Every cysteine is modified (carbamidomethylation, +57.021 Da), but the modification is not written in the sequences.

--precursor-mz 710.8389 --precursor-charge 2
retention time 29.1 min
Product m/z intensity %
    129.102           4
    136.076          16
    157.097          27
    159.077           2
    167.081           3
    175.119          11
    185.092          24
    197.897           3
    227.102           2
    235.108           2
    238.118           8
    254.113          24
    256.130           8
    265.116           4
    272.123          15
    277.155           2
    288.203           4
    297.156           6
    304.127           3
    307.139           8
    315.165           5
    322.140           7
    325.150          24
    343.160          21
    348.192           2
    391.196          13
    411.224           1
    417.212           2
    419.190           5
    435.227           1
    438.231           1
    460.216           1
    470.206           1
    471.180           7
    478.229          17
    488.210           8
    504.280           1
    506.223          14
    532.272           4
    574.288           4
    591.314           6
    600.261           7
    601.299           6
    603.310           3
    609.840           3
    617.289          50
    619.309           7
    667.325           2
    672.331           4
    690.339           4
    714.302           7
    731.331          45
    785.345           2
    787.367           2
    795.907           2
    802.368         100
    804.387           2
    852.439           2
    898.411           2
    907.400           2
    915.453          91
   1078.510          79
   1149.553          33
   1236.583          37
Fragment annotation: y1 +R (175.119); y3 +SE (391.196); y5 +PE (617.289); y6 +N (731.331); y7 +A (802.368); y8 +L (915.453); y9 +Y (1078.510); y10 +A (1149.553); y11 +S (1236.583); y12(2+) +P (667.325); b2 +SP (185.092); b3 +S (272.123); b4 +A (343.160); b5 +Y (506.223); b6 +L (619.309); b7 +A (690.339); b8 +N (804.387); y5-17 (600.261); y6-17 (714.302); y7-17 (785.345); b2-18 (167.081); b3-18 (254.113); b4-18 (325.150); b5-18 (488.210); b6-18 (601.299); b7-18 (672.331); b8-17 (787.367); a2 (157.097); a4 (315.165); a5 (478.229); a6 (591.314); internal SA (159.077); internal PE (227.102); internal AY (235.108); internal PSA-18 (238.118); internal PSA (256.130); internal YL (277.155); internal SAY-18 (304.127); internal SAY (322.140); internal AYL (348.192); internal PSAY (419.190); internal SAYL (435.227); internal PSAYL (532.272); internal PSAYLA (603.310); imm. Y (136.076)
Match: SPSAYLANPESER (99%)
Modifications: none; Error: +0.2 ppm; Residues the ladder does not order: P9-E10, S11-E12

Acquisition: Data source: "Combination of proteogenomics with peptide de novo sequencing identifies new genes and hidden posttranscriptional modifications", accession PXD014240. The sample material stems from Sordaria macrospora. Experimental condition: strain: R19027 (wild type); genotype: wild type; genome: PRJNA391581; material: mycelium; time: 7 days; medium: BMM liquid medium; method: trypsin digestion, pH 8. Proteins were subjected to digestion with trypsin.